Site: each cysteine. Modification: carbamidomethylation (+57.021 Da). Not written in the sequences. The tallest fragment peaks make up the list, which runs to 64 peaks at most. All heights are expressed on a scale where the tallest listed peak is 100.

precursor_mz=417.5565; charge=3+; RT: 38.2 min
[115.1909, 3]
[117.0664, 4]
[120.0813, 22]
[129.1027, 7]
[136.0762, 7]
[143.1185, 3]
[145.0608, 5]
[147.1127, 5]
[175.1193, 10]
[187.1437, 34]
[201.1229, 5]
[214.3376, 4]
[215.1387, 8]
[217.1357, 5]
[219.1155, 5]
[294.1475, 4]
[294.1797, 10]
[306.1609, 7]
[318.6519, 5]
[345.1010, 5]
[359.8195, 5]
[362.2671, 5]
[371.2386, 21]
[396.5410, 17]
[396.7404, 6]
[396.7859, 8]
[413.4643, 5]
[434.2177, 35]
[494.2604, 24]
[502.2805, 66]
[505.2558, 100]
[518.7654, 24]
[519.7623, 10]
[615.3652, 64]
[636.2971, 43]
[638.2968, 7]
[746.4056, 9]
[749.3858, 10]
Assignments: y1 (175.1193) | y2 (306.1609) | y3 (434.2177) | y4 (505.2558) | y5 (636.2971) | y5(2+) (318.6519) | y6 (749.3858) | y7(3+) (294.1475) | b3 (371.2386) | b4 (502.2805) | b5 (615.3652) | b6 (746.4056) | internal TL-28 (187.1437) | internal TL (215.1387)
Candidate: RTLMLMAQMR (confidence 99%)
PTMs: none; Elemental formula: C51H95N17O13S3; Calculated mass: 1249.6457 Da; Precursor mass error: +1.5 ppm; Explained intensity: 68%; Bond coverage: 7 of 9; Taxon: Homo sapiens; Neutral mass: 1249.648 Da

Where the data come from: Material from Homo sapiens was analysed. enzyme=trypsin. Fragmented using HCD.